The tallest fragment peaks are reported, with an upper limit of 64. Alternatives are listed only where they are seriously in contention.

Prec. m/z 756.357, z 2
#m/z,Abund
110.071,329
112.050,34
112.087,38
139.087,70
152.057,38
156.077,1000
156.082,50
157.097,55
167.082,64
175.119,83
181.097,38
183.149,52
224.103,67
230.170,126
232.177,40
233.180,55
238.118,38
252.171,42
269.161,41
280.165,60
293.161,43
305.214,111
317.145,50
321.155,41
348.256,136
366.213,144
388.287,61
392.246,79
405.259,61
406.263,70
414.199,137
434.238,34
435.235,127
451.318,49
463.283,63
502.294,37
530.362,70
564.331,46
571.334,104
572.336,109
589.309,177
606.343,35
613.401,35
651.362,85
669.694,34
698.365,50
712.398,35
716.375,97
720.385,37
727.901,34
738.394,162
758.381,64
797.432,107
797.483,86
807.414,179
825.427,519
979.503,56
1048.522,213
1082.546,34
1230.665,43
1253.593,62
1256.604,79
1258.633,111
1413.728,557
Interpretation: (+304.21)-SATSSSPGS(+79.97)PLH (confidence 0.65) / (+304.21)-SATSSSPGS(+79.97)PIH (confidence 0.30)
These differ only by I and L, which have the same mass.
Observed mass: 1510.699 Da
Identified fragments for the first candidate:
Imm-H 110.071
y1 156.077
y2 269.161
cleaved tag 305.214
y3 366.213
b1 392.246
y4-H3PO4 435.235
b2 463.283
b3 564.331
y6-H3PO4 589.309
b4 651.362
b5-H2O 720.385
b5 738.394
a6 797.432
b6-H2O 807.414
b6 825.427
b8 979.503
b9-H3PO4 1048.522

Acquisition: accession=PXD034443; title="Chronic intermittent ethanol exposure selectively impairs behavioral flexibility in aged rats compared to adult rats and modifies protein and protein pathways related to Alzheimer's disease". Species: Rattus norvegicus. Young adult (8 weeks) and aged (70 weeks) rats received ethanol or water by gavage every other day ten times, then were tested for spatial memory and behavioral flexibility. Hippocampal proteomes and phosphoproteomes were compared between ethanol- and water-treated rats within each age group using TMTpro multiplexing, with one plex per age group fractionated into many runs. Experimental condition: material: hippocampus; time: aged (70 weeks old at start); extract: phosphopeptide enrichment; tmt mix: ethanol gavage and water gavage rats; fraction: 4. Protease used: trypsin. What were the spectra measured on? Q Exactive HF.